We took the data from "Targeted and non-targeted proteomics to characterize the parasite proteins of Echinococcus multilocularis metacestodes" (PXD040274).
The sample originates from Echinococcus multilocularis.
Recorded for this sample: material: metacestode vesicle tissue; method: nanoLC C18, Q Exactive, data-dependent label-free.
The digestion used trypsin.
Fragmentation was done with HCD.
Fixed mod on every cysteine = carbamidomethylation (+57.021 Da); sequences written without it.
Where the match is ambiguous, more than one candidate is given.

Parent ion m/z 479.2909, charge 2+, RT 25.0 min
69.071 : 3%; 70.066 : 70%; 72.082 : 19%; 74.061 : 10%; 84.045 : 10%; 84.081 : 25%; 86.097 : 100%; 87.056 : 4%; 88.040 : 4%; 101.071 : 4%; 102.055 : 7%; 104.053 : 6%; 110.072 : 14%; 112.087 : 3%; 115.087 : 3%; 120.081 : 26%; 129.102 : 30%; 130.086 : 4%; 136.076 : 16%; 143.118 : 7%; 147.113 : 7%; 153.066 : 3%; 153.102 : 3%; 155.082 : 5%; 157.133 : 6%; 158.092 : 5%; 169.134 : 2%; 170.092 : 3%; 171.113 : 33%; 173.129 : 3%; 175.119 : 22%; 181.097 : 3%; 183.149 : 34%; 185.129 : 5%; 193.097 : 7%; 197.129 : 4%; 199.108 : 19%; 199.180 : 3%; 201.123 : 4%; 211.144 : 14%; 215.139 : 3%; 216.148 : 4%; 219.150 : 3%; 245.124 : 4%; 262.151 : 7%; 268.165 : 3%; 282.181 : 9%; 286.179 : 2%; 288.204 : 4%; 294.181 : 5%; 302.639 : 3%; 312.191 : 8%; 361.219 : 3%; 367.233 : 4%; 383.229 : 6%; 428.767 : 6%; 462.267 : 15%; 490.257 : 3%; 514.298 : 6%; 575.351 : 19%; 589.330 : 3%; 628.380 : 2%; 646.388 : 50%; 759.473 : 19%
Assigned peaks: [(175.119, "y1"), (262.151, "y2"), (361.219, "y3"), (462.267, "y4"), (575.351, "y5"), (646.388, "y6"), (759.473, "y7"), (428.767, "y8^2"), (199.108, "b2"), (312.191, "b3"), (383.229, "b4"), (158.092, "y1-NH3"), (245.124, "y2-NH3"), (628.380, "y6-H2O"), (181.097, "b2-H2O"), (294.181, "b3-H2O"), (74.061, "a1"), (171.113, "a2"), (157.133, "int. IA-CO"), (173.129, "int. TV-CO"), (183.149, "int. PI-CO"), (185.129, "int. IA"), (197.129, "int. LT-H2O"), (201.123, "int. TV"), (211.144, "int. PI"), (215.139, "int. LT"), (282.181, "int. PIA"), (70.066, "Imm-P"), (72.082, "Imm-V"), (86.097, "Imm-L/I"), (112.087, "Imm-R-NH3")]
First choice: TPIALTVSR (confidence 0.99)
Mods: none | Formula: C42H76N12O13 | Theoretical neutral mass: 956.5655 Da | Intensity explained: 69% | Protein match: Polyribonucleotide 5' hydroxyl kinase Clp1 (EmuJ_000118700, A0A087VYM0) | Location: 365-373 | Protein's organism: Echinococcus multilocularis